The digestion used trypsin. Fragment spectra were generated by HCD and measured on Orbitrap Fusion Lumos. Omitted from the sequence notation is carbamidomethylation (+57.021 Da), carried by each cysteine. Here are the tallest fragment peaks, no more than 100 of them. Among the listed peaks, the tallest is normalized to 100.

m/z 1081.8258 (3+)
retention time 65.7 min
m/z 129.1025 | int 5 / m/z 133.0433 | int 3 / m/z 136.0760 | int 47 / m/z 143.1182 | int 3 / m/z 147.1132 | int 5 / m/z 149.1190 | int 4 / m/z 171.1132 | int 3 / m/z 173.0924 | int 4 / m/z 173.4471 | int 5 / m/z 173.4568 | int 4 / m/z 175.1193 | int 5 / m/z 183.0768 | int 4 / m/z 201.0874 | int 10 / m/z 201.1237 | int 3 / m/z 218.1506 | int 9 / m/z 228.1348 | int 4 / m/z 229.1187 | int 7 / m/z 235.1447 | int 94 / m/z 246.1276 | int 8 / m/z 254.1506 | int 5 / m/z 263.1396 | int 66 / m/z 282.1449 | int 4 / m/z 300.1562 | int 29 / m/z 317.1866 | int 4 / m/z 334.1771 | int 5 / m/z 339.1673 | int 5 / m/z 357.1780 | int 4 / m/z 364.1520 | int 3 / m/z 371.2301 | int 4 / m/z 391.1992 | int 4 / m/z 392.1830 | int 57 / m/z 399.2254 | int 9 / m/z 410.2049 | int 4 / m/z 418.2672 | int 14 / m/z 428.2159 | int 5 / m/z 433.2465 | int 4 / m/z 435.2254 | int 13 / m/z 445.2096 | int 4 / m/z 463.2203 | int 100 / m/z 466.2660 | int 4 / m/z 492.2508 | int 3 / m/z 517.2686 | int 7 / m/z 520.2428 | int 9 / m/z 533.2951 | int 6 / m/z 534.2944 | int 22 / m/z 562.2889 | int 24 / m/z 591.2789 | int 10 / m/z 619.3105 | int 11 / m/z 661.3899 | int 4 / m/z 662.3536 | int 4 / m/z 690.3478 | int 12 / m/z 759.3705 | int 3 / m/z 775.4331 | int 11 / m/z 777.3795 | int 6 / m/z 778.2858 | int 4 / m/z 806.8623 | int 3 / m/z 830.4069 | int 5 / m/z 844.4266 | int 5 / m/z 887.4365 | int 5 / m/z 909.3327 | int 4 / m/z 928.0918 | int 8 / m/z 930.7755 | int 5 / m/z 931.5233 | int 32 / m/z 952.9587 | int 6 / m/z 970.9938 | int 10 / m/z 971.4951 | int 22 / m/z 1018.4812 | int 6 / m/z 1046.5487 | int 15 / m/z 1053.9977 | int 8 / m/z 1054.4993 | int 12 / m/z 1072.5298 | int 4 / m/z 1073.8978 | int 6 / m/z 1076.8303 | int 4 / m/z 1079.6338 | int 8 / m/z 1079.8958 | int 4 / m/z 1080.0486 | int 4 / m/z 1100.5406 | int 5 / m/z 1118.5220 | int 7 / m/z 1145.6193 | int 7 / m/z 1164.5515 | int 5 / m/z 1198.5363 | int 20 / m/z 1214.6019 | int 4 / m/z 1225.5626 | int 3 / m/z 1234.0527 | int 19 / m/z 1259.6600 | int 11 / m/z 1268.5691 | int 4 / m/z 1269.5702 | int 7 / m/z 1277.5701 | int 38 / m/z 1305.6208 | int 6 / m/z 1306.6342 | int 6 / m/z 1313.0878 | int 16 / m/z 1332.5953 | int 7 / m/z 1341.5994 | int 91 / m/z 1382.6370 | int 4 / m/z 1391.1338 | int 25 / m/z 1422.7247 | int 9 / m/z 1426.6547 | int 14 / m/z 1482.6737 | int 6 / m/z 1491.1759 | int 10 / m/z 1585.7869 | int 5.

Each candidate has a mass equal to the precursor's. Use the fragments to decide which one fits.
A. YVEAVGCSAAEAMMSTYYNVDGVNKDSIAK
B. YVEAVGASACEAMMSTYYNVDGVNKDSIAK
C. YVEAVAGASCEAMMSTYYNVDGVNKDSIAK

B fits best. Looking at matched b and y ions, we get 28 for A, 33 for B and 29 for C.

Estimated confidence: very strong, 99%
Annotation: 147.1132 (y1); 218.1506 (y2); 418.2672 (y4); 533.2951 (y5); 661.3899 (y6); 775.4331 (y7); 931.5233 (y9); 466.2660 (y9 2+); 1046.5487 (y10); 1145.6193 (y11); 1259.6600 (y12); 1422.7247 (y13); 1585.7869 (y14); 887.4365 (y16 2+); 952.9587 (y17 2+); 1018.4812 (y18 2+); 1053.9977 (y19 2+); 1118.5220 (y20 2+); 1198.5363 (y21 2+); 1234.0527 (y22 2+); 1277.5701 (y23 2+); 1313.0878 (y24 2+); 1341.5994 (y25 2+); 1391.1338 (y26 2+); 1426.6547 (y27 2+); 1491.1759 (y28 2+); 263.1396 (b2); 392.1830 (b3); 463.2203 (b4); 562.2889 (b5); 619.3105 (b6); 690.3478 (b7); 777.3795 (b8); 129.1025 (y1-H2O); 201.1237 (y2-NH3); 1268.5691 (y23-H2O 2+); 1332.5953 (y25-H2O 2+); 1482.6737 (y28-NH3 2+); 445.2096 (b4-H2O); 759.3705 (b8-H2O); 830.4069 (b9-H2O); 235.1447 (a2); 435.2254 (a4); 534.2944 (a5); 662.3536 (a7); 143.1182 (internal AV-CO); 171.1132 (internal AV); 173.0924 (internal EA-CO); 183.0768 (internal EA-H2O); 201.0874 (internal EA); 228.1348 (internal AVG); 229.1187 (internal VE); 282.1449 (internal VEA-H2O); 300.1562 (internal VEA); 357.1780 (internal EAVG); 399.2254 (internal VEAV); 133.0433 (immonium C(cam)); 136.0760 (immonium Y); 1054.4993 (y19 2+ iso1)